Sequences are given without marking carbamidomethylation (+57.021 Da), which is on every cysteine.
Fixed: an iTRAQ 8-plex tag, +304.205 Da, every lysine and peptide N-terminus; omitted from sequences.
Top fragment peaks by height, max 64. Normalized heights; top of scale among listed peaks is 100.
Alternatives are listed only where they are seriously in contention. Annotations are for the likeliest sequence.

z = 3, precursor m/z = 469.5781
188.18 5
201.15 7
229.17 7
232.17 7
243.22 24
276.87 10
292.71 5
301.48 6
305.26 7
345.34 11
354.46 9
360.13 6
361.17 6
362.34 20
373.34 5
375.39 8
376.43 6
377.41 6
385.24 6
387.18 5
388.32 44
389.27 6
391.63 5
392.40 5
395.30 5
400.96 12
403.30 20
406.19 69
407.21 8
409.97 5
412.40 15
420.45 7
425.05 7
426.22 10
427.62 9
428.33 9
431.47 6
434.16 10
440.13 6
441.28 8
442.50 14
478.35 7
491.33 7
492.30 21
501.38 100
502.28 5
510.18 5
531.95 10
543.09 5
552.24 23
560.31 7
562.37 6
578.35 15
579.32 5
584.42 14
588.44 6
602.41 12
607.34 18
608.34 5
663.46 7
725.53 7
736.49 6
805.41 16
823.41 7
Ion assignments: none made
Interpretation: no reliable match
Observed mass: 1405.712 Da

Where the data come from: The sample derives from Rattus rattus. Experimental condition: material: INS-1E insulinoma cells; strain: INS-1E. Digestion of the proteins employed trypsin. The spectra come from LTQ Orbitrap Velos, and fragmentation was by CID. Fragment tolerance: 0.5 m/z.